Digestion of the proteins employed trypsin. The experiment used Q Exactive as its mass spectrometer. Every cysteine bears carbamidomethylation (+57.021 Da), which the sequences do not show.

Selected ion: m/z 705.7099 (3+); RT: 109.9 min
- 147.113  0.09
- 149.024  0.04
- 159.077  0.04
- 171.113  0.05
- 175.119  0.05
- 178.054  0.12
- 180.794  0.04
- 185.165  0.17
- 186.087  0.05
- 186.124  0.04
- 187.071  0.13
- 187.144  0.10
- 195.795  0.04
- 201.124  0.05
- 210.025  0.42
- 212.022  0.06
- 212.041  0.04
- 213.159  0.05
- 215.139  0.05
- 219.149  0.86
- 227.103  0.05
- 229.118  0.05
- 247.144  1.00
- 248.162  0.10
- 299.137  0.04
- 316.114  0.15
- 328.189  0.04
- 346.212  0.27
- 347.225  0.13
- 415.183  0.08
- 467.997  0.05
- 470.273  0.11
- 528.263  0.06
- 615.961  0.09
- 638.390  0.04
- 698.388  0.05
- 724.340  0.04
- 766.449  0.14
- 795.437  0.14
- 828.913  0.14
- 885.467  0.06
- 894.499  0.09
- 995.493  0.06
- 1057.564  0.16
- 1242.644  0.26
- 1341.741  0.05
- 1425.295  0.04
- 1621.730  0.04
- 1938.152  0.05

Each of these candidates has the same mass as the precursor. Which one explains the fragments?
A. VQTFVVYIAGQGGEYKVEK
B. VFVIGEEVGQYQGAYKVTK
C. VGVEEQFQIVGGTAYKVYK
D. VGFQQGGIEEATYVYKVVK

Best fit: B

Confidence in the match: 99%
Fragment annotation: 247.144 -> b2; 219.149 -> a2; 346.212 -> b3; 1242.644 -> y11; 185.165 -> internal VI-CO; 1057.564 -> y9; 316.114 -> internal GEE; 828.913 -> y15++; 766.449 -> y7; 347.225 -> y3; 187.071 -> internal GE; 248.162 -> y2; 147.113 -> y1; 894.499 -> y8; 415.183 -> internal GEEV; 885.467 -> y16++; 186.087 -> internal GQ; 213.159 -> internal VI; 1341.741 -> y12; 229.118 -> internal EV; 171.113 -> internal IG; 201.124 -> internal VT; 638.390 -> y5; 159.077 -> internal GE-CO